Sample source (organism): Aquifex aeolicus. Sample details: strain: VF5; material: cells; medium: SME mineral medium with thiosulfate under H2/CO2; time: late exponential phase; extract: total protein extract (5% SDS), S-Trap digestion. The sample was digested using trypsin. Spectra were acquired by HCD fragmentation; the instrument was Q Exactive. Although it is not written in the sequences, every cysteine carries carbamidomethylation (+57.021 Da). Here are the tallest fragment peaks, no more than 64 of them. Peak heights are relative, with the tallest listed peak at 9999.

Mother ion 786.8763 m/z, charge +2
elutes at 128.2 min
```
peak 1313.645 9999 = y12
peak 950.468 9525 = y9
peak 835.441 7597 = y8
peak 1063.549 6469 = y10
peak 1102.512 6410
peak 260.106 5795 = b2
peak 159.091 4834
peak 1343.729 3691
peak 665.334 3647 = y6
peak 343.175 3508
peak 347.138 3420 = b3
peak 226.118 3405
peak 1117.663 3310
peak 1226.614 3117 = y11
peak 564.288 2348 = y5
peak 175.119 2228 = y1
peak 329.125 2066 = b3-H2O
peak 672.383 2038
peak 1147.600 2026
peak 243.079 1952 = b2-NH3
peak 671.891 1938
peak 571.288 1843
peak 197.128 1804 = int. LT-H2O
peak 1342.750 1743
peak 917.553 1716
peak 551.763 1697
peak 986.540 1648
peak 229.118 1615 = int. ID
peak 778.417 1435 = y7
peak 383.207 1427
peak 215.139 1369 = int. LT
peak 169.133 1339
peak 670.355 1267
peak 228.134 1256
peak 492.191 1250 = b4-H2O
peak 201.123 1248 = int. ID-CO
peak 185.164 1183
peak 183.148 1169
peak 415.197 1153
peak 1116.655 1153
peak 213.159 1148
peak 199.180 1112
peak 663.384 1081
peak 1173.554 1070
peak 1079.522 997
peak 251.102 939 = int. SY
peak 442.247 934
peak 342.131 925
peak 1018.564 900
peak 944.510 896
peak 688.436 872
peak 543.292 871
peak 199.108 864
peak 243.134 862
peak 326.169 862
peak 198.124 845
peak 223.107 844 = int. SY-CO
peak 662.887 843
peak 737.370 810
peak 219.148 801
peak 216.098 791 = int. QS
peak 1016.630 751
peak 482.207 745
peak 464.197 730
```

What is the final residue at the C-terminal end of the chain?
R = arginine.

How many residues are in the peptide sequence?
14 residues long.

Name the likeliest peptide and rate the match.
1) MQSYIDGLTGAFNR (very high, 99%)

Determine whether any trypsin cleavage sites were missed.
No missed sites.

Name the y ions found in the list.
y1, y5, y6, y7, y8, y9, y10, y11 and y12.

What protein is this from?
GGDEF domain-containing protein (aq_563, O66835), residues 443 to 456.

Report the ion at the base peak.
It is y12 at m/z 1313.645: the last 12 residues (SYIDGLTGAFNR), charge 1+.